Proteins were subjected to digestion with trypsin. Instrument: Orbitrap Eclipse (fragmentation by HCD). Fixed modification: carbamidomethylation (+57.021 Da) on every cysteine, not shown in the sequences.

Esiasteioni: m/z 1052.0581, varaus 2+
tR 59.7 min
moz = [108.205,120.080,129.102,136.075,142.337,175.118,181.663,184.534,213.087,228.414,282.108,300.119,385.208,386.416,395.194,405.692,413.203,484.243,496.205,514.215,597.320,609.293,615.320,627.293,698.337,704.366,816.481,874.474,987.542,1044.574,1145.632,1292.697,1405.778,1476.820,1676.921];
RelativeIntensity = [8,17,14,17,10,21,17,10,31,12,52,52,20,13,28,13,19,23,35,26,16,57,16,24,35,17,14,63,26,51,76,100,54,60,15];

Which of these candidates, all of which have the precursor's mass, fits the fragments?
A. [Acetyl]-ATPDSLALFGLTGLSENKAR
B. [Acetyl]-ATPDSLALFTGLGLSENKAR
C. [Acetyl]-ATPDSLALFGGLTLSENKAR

The answer is [Acetyl]-ATPDSLALFTGLGLSENKAR, option B. b and y ions that find a matching peak: 11 for A, 13 for B and 10 for C.

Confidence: 99%
Fragment annotation:
ion	m/z
y12	1292.697
y11	1145.632
y8	874.474
y14	1476.820
b6-H2O	609.293
y13	1405.778
internal PDS-H2O	282.108
internal PDS	300.119
y10	1044.574
b7	698.337
b5-H2O	496.205
internal PD	213.087
y9	987.542
b5	514.215
b6	627.293
internal PDSLA	484.243
y1	175.118
internal PDSL	413.203
Imm-F	120.080
y6	704.366
internal PDSLAL	597.320
y16	1676.921